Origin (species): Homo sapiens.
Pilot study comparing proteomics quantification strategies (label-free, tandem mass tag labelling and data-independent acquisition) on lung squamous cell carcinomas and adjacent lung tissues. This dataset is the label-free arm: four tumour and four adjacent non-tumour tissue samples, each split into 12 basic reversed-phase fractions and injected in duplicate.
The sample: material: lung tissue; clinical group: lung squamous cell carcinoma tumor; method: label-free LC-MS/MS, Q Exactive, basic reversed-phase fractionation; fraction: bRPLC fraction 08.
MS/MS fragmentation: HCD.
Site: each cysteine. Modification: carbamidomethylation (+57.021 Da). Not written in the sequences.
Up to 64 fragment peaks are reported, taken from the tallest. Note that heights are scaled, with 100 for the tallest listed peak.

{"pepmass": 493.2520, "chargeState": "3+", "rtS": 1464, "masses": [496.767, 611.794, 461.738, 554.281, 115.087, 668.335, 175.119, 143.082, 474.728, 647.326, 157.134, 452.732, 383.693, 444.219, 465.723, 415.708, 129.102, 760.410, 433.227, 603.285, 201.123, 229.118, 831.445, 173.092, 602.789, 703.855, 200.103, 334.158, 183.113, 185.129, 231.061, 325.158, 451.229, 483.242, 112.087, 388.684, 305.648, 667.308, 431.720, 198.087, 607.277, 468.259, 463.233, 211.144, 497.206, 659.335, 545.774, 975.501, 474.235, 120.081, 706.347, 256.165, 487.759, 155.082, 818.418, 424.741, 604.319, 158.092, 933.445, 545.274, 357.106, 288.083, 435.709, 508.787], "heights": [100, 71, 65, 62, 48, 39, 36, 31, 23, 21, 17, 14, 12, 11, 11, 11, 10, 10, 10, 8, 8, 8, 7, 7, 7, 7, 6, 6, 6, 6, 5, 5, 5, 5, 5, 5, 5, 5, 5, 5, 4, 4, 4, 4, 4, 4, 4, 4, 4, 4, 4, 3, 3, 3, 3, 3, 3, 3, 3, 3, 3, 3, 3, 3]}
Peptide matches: {"AALDDGSALGRFER": "99%"}
Mods: none
Theoretical neutral mass: 1476.7321 Da
Mass error: +1.4 ppm
Residues whose order the peaks leave open: A8-R11, F12-E13
What each peak is:
112.087 → immonium R-NH3
115.087 → a2
120.081 → immonium F
143.082 → b2
157.134 → int. AL-CO
158.092 → y1-NH3
175.119 → y1
185.129 → int. AL
201.123 → int. LD-CO
229.118 → int. LD
231.061 → int. DD
256.165 → b3
288.083 → int. DDG
424.741 → y7++
451.229 → y3
468.259 → y8++
487.759 → y9-H2O++
496.767 → y9++
545.274 → y10-H2O++
545.774 → y10-H2O++ isotope
554.281 → y10++
602.789 → y11-H2O++
603.285 → y11-NH3++
611.794 → y11++
647.326 → y5-NH3
659.335 → y12-H2O++
668.335 → y12++
703.855 → y13++
760.410 → y6-NH3
831.445 → y7-NH3
975.501 → y9-NH3